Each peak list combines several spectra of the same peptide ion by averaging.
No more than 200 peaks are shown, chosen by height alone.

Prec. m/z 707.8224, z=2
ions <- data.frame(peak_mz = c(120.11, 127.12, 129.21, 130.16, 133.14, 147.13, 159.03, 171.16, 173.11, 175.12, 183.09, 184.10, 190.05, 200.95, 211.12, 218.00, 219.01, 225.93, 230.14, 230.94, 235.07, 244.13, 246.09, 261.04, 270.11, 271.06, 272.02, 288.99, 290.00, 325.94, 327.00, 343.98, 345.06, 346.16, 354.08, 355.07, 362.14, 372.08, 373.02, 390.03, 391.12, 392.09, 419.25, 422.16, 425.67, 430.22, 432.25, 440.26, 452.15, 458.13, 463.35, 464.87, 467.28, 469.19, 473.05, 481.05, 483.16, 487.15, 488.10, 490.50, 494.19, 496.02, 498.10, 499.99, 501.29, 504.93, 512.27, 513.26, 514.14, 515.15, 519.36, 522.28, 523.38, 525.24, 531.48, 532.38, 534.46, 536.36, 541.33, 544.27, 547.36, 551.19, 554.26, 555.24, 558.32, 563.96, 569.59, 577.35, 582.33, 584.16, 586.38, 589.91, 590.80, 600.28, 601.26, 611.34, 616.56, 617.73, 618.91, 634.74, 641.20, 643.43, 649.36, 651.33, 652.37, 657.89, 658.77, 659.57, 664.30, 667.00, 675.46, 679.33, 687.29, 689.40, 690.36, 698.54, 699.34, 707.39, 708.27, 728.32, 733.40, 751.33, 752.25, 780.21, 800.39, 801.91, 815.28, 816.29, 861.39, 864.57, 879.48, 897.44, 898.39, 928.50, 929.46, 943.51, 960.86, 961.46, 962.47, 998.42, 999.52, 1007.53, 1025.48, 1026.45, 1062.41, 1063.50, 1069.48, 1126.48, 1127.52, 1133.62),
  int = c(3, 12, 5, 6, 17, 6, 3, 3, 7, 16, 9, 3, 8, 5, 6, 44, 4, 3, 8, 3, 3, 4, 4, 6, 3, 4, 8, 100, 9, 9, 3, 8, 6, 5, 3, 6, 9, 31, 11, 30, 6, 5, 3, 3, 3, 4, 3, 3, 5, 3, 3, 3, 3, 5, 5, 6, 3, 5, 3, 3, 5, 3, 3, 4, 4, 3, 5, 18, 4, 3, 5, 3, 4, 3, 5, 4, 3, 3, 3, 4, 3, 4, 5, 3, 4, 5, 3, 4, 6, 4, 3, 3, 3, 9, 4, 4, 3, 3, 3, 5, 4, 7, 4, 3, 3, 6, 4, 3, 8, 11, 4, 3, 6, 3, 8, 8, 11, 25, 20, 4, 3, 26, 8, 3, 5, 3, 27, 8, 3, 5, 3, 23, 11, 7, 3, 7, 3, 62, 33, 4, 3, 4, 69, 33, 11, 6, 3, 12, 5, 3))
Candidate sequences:
  C(+57.02)GATPISSM(+15.99)M(+15.99)TVK [99%]
Bond coverage: 10 of 12
Residues the ladder does not order: C1-G2, M10-T11
Annotated peaks:
147.13	y1
246.09	y2
494.19	y4
641.20	y5
728.32	y6
815.28	y7
1025.48	y9
513.26	y9^2+
1126.48	y10
218.00	b2
288.99	b3
390.03	b4
487.15	b5
600.28	b6
687.29	b7
271.06	b3-H2O
372.08	b4-H2O
469.19	b5-H2O
190.05	a2
261.04	a3
362.14	a4
373.02	b4-H2O M+1
391.12	b4 M+1
601.26	b6 M+1
816.29	y7 M+1
1026.45	y9 M+1
1127.52	y10 M+1

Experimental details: Sample origin: Zea mays. Fragmentation method: HCD. Fragment masses are of low resolution, good to about 0.5 m/z.